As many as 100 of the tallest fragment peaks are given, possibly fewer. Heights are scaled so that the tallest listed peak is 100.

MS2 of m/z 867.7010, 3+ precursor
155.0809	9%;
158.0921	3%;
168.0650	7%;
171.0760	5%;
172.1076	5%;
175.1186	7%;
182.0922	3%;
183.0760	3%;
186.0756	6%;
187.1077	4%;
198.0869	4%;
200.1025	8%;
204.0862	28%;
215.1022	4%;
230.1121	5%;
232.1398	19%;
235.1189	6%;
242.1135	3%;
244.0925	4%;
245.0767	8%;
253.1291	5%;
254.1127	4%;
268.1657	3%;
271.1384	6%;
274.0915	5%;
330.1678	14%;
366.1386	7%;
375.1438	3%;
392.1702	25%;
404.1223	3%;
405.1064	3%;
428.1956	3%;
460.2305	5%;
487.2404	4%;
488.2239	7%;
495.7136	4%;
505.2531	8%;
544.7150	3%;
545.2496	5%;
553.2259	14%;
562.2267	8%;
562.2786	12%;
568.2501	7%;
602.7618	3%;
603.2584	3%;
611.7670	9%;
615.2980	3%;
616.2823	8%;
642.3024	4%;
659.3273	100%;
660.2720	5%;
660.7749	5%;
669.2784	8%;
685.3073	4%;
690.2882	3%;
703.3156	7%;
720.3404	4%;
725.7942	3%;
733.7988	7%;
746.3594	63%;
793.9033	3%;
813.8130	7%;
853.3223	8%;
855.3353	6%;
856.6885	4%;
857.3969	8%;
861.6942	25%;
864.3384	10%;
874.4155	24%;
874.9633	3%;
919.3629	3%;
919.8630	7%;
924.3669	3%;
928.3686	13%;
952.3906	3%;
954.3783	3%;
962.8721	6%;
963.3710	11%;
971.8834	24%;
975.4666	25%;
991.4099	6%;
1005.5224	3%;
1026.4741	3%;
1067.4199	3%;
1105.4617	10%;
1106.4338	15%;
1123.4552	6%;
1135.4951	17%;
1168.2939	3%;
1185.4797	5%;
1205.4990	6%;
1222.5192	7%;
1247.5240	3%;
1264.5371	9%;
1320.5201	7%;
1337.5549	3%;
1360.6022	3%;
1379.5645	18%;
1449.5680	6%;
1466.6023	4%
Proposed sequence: QAAPHGASC[Carbamidomethyl]QDVDEC[Carbamidomethyl]TQSPGLC[Carbamidomethyl]GR
Reliability: 0.99
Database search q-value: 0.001
Peptide ends: one end was not made by the enzyme
Assigned peaks: y1 at 175.12 | y2 at 232.14 | y3 at 392.17 | y6 at 659.33 | y6(2+) at 330.17 | y7 at 746.36 | y8 at 874.42 | y9 at 975.47 | y10 at 1135.50 | y10(2+) at 568.25 | y11 at 1264.54 | y12 at 1379.56 | y12(2+) at 690.29 | b2 at 200.10 | b3 at 271.14 | b5 at 505.25 | b5(2+) at 253.13 | b8 at 720.34 | b11 at 1123.46 | b11(2+) at 562.23 | b12 at 1222.52 | b12(2+) at 611.77 | b13 at 1337.55 | b13(2+) at 669.28 | b14 at 1466.60 | b14(2+) at 733.80 | b15(2+) at 813.81 | b16(2+) at 864.34 | b17(2+) at 928.37 | b18(2+) at 971.88 | b21(2+) at 1105.46 | b22(2+) at 1185.48 | y1-17 at 158.09 | y3-17 at 375.14 | y6-17 at 642.30 | y8-17 at 857.40 | b2-18 at 182.09 | b2-17 at 183.08 | b3-17 at 254.11 | b5-18 at 487.24 | b5-17 at 488.22 | b6-17 at 545.25 | b7-18 at 615.30 | b7-17 at 616.28 | b8-17 at 703.32 | b10-17 at 991.41 | b10-18(2+) at 495.71 | b11-17 at 1106.43 | b11-18(2+) at 553.23 | b12-17 at 1205.50 | b12-18(2+) at 602.76 | b12-17(2+) at 603.26 | b13-17 at 1320.52 | b13-18(2+) at 660.27 | b14-17 at 1449.57 | b16-18(2+) at 855.34 | b17-18(2+) at 919.36 | b17-17(2+) at 919.86 | b18-18(2+) at 962.87 | b18-17(2+) at 963.37 | a2 at 172.11 | p-18(3+) at 861.69 | int. PG at 155.08 | int. DV-28 at 187.11 | int. DV at 215.10 | int. TQ at 230.11 | int. PH at 235.12 | int. SPG at 242.11 | int. QD at 244.09 | int. DE at 245.08 | int. PGL at 268.17 | int. C[Carbamidomethyl]QD at 404.12 | int. DEC[Carbamidomethyl] at 405.11 | int. PGLC[Carbamidomethyl] at 428.20 | b13-18(2+)+i at 660.77

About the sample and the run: Digest: trypsin. Dissociation method: HCD.